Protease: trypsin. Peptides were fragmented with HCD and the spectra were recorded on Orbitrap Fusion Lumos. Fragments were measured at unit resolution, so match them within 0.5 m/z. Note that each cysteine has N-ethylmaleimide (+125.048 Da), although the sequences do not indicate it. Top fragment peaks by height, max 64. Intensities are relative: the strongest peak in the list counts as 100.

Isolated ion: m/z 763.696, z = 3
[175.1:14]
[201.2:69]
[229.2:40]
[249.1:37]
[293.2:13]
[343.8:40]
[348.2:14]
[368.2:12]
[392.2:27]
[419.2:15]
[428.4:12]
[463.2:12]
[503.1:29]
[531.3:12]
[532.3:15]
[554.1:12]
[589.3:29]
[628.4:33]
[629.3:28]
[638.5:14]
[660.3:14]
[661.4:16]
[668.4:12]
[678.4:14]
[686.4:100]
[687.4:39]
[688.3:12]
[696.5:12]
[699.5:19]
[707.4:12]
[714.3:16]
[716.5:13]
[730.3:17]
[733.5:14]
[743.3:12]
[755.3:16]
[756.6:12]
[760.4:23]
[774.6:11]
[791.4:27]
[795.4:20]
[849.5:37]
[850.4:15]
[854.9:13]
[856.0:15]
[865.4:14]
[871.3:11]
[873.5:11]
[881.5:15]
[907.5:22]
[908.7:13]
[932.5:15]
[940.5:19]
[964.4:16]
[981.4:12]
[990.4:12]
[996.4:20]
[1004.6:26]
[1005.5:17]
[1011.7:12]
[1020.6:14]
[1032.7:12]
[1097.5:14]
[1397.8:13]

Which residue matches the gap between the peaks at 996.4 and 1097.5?
The difference is 101.1, which corresponds to threonine (T), residue mass 101.0.

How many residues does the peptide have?
The peptide is 21 residues long.

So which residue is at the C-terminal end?
Arginine, written R.

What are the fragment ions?
175.1	y1
589.3	y5
686.4	y6
343.8	y6++
849.5	y7
996.4	y8
1097.5	y9
628.4	y11++
229.2	b2
392.2	b3
463.2	b4
678.4	b6
668.4	y6-H2O
940.5	y18-H2O++
660.3	b6-H2O
760.4	b7-NH3
873.5	b8-NH3
638.5	b13-H2O++
201.2	a2
687.4	y6 M+1
850.4	y7 M+1

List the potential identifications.
DLYANTVLSGGTTM[Oxidation]YPDIADR [0.99]

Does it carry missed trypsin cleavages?
The peptide contains none.